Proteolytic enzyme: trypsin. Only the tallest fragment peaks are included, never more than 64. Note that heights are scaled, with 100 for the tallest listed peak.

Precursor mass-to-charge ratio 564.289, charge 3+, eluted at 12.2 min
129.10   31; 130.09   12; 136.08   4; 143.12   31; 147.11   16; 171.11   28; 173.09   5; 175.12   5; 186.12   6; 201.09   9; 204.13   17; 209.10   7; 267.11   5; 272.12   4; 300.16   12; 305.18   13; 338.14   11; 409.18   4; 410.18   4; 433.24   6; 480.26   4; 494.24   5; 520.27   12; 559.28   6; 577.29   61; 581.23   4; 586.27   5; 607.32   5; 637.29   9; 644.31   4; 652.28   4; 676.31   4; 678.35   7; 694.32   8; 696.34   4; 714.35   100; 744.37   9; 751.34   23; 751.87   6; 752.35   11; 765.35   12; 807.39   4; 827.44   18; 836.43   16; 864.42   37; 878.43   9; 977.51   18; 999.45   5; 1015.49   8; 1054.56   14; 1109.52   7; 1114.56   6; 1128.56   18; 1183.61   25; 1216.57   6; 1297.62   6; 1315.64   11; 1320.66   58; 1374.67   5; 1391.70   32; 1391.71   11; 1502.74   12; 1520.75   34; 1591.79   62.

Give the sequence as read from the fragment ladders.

Neutral mass 1689.845 Da (precursor m/z 564.289, 3+).

With water plus a proton (19.018) as the starting point, the y ladder from the C-terminus reads:
y1 147.11: +128.09 = K
y2 204.13: +57.02 = G
y3 305.18: +101.05 = T
y? 433.24: +128.06 = a mass that would fit Q, or A + G
y? 520.27: +87.03 = S
y? 577.29: +57.02 = G
y? 714.35: +137.06 = H
y? 827.44: +113.09 = L/I
y? 1054.56: +227.12 = a mass that would fit A + R, or L/I + N, or Q + V
y? 1183.61: +129.05 = E
y? 1320.66: +137.05 = H
y? 1391.71: +71.05 = A
y? 1520.75: +129.04 = E
y? 1591.79: +71.04 = A
Step from the final y ion to the whole peptide (MH+): 99.06 = V

The b ladder begins at 1.007 (a proton) and is read from the N-terminus:
b2 171.11: +170.10 = a mass that would fit A + V, or G + L/I
b3 300.16: +129.05 = E
b? 637.29: +337.13 = unidentified residues
b? 751.34: +114.05 = N
b? 864.42: +113.08 = L/I
b? 977.51: +113.09 = L/I
b? 1114.56: +137.05 = H
b? 1315.64: +201.08 = a mass that would fit N + S

From b 1315.64, y 433.24 and the neutral mass: 57.02 = G
From b 1315.64, y 305.18 and the neutral mass: 71.04 = A

The peptide matched here is VAEAHENIIHGSGATGK; its mass is calculated as 1689.843 Da. Caveat: nothing in these steps tells L from I.

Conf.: 0.99
What each peak is:
  129.10 y1-H2O
  130.09 y1-NH3
  143.12 a2
  147.11 y1
  171.11 b2
  173.09 int. AT
  186.12 y2-H2O
  201.09 int. AE
  204.13 y2
  209.10 int. AH
  267.11 int. HE
  300.16 b3
  305.18 y3
  338.14 int. EAH
  409.18 int. AEAH
  433.24 y5
  480.26 b9-H2O^2+
  494.24 int. HENI
  520.27 y6
  559.28 y7-H2O
  577.29 y7
  637.29 b6
  696.34 y8-H2O
  714.35 y8
  744.37 b15^2+
  751.34 b7
  751.87 y15-H2O^2+
  827.44 y9
  836.43 a8
  864.42 b8
  977.51 b9
  1054.56 y11
  1114.56 b10
  1183.61 y12
  1297.62 b13-H2O
  1315.64 b13
  1320.66 y13
  1374.67 y14-NH3
  1391.71 y14
  1502.74 y15-H2O
  1520.75 y15
  1591.79 y16